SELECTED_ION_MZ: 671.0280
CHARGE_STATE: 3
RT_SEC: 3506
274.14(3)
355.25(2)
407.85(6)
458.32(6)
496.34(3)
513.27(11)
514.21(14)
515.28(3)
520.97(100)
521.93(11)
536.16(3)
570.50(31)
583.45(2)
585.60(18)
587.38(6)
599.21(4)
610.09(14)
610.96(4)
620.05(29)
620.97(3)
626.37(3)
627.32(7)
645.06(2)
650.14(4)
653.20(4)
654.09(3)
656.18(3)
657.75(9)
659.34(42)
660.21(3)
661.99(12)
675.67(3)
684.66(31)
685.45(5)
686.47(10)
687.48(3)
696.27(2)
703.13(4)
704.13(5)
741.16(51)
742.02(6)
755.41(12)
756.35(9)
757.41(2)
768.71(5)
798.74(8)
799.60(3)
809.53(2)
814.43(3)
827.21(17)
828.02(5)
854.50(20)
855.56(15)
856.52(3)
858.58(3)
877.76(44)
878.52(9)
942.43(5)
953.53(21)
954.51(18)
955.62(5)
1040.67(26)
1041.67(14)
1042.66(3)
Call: QETGDIEVVPEKVEILGR
Confidence: 99%
Competing matches: none close
Modified residues: none | Precursor mass error: -0.6 ppm | Matched intensity: 66% | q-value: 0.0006 | Source protein: Aspartate--tRNA ligase (aspS, A0A1M6BWM7) | Protein's organism: Butyrivibrio fibrisolvens | Precursor neutral mass: 2010.062 Da | Residues the ladder does not order: Q1-E2, P10-E11, I15-R18
Peak annotations:
  458.32 y4+
  513.27 b5-H2O+
  514.21 b5-NH3+
  515.28 b5-NH3+ isotope
  520.97 y9++
  570.50 y10++
  585.60 y16+++
  587.38 y5+
  620.05 y11++
  626.37 b6-H2O+
  627.32 b6-NH3+
  684.66 y12++
  686.47 y6+
  687.48 y6+ isotope
  741.16 y13++
  755.41 b7-H2O+
  798.74 y14++
  814.43 y7+
  827.21 y15++
  854.50 b8-H2O+
  877.76 y16++
  953.53 b9-H2O+
  1040.67 y9+
  1041.67 y9+ isotope

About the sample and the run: The sample: medium: YCFA medium. Enzyme: trypsin. Fragmentation = CID. MS2 resolution: low (0.5 m/z tolerance).